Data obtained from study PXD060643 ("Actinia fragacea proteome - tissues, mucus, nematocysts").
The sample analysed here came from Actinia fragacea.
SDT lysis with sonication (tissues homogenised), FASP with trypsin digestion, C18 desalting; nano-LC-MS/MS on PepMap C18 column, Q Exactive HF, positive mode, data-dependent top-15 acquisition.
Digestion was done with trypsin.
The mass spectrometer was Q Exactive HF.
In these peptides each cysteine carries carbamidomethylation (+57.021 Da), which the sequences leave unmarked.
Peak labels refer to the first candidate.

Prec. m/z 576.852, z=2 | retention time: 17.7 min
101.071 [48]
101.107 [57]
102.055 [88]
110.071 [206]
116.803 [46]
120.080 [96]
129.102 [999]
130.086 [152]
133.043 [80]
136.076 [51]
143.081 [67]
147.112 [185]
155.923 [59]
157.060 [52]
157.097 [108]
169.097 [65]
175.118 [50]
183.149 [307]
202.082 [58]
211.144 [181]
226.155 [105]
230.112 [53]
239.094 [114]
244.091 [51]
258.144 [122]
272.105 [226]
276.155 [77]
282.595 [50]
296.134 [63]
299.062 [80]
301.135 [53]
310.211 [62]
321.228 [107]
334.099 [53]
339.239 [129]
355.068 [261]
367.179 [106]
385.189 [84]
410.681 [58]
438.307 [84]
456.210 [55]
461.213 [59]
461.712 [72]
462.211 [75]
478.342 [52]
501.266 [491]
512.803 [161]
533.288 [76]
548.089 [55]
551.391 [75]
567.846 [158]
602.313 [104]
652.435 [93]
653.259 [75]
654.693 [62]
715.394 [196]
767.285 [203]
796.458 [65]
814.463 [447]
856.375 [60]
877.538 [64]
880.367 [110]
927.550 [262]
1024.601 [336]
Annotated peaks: {"imm(Q)": 101.07, "a1+": 101.11, "imm(E)": 102.06, "y1-H2O+": 129.10, "y1-NH3+": 130.09, "y1+": 147.11, "internal PI-CO": 183.15, "internal PI": 211.14, "b2+": 226.16, "y2-H2O+": 258.14, "y2+": 276.16, "internal PIV": 310.21, "b3-H2O+": 321.23, "b3+": 339.24, "b4+": 438.31, "internal TPQE": 456.21, "y4+": 501.27, "y9++": 512.80, "b5+": 551.39, "parent-H2O++": 567.85, "y5+": 602.31, "b6+": 652.44, "y6+": 715.39, "y7-H2O+": 796.46, "y7+": 814.46, "y8+": 927.55, "y9+": 1024.60}
Candidate peptides:
1. KPIVLTPQEK	very high, 99%
Mods: none | Theoretical neutral mass: 1151.6914 Da | Matched intensity: 62% | Cleavages seen: 8 of 9 | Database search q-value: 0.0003 | Precursor neutral mass: 1151.689 Da | Order not shown by the fragments: P7-Q8